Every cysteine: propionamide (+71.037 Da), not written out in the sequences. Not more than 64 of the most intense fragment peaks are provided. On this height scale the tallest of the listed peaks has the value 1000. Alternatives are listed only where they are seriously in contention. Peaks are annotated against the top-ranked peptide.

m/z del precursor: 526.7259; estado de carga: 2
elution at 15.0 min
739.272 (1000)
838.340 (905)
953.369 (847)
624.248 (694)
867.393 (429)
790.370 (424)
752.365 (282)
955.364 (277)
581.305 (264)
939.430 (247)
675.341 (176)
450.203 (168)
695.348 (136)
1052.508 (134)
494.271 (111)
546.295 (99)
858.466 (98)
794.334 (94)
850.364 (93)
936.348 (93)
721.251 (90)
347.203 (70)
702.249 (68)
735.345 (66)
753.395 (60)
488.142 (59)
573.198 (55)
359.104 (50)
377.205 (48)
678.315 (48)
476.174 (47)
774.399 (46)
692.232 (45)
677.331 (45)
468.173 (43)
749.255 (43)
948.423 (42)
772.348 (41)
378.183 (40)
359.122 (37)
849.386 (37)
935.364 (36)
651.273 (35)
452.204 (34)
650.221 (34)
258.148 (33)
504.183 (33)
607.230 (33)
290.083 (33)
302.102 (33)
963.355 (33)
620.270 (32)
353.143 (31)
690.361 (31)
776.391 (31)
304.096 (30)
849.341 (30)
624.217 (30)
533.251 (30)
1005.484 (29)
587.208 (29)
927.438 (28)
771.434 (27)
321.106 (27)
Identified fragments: 450.203 is y3 +CEK | 624.248 is y4 +C | 739.272 is y5 +D | 838.340 is y6 +V | 953.369 is y7 +D | 258.148 is y2-H2O | 607.230 is y4-NH3 | 935.364 is y7-H2O | 936.348 is y7-NH3 | 290.083 is int(DC) | 304.096 is int(CE)
Rank 1: VDVDCCEK (high)
Modified residues: only the fixed ones
Mass error: +5.5 ppm
Intensity explained: 46%
Bond coverage: 5 of 7
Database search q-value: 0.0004
Order not shown by the fragments: C6-K8

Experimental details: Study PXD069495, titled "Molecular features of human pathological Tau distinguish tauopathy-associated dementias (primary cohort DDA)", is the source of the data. Sample source (organism): Homo sapiens. Experimental condition: material: cerebral cortex; clinical group: chronic traumatic encephalopathy; extract: sarkosyl-insoluble fraction. Peptides were produced with trypsin as the protease. The mass spectrometer used for acquisition was timsTOF Pro.